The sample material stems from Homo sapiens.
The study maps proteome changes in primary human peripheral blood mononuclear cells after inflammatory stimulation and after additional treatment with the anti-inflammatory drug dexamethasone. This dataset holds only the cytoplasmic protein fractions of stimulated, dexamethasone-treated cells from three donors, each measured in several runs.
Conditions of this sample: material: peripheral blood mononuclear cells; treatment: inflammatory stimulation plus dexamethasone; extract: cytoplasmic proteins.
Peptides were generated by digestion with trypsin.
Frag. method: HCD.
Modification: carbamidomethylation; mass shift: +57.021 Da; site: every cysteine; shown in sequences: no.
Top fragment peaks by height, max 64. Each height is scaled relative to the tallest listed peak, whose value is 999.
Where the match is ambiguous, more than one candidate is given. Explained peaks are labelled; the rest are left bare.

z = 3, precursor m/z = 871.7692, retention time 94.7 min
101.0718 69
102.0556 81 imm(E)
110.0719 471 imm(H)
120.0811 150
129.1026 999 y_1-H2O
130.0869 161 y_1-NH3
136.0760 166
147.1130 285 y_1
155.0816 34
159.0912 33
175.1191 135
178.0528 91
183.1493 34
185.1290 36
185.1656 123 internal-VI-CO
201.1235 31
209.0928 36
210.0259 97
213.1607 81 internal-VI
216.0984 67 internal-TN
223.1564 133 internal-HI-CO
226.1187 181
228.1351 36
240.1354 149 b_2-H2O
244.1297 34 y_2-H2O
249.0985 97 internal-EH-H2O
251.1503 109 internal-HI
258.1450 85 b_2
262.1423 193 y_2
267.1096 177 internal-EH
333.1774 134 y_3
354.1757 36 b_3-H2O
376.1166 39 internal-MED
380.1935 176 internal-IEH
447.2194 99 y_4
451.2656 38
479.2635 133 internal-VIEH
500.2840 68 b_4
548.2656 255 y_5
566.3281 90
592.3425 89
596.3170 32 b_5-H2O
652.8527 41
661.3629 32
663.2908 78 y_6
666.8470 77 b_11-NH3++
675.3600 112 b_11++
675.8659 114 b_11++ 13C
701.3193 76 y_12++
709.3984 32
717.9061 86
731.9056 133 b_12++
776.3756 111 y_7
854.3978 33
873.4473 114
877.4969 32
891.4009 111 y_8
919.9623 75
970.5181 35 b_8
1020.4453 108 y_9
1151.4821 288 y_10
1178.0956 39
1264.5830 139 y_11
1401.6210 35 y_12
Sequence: KENKNEKVIEHIMEDLDTNADK [confident]
Elemental formula: C109H181N31O41S; Monoisotopic mass: 2612.2752 Da; Explained intensity: 75%; Organism: Homo sapiens; Measured neutral mass: 2612.286 Da; Residues whose order the peaks leave open: K1-E2, N3-K4, N5-V8, I9-E10